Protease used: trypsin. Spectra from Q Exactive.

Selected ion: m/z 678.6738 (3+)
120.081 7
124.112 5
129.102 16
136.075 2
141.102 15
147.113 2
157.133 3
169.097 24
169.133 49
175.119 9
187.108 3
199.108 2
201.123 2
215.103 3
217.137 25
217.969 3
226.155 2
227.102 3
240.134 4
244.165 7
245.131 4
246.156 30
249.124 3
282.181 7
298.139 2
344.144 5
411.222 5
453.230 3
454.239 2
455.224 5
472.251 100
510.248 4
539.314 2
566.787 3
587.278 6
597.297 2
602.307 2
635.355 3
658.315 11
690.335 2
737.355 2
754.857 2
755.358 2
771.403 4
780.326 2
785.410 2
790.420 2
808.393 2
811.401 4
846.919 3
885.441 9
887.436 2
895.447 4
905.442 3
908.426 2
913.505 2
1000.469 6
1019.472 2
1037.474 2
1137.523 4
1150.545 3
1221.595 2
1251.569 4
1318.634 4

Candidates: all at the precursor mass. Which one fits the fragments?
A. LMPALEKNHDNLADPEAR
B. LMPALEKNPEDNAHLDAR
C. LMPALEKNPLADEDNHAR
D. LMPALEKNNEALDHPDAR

LMPALEKNHDNLADPEAR, labeled A.

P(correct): 99%
Assigned peaks:
  472.251 y4+
  246.156 y2+
  217.137 a2+
  169.097 int(PA)
  141.102 int(PA-CO)
  658.315 y6+
  175.119 y1+
  885.441 y8+
  282.181 int(PAL)
  1000.469 y9+
  587.278 y5+
  411.222 int(PALE)
  455.224 y4-NH3+
  1137.523 y10+
  895.447 y16++
  245.131 b2+
  771.403 y7+
  1251.569 y11+
  811.401 y14++
  846.919 y15++
  227.102 int(PE)
  690.335 y12++
  454.239 y4-H2O+
  298.139 int(PEA)
  755.358 y13++ isotope
  199.108 int(PE-CO)
  597.297 y16+++
  754.857 y13++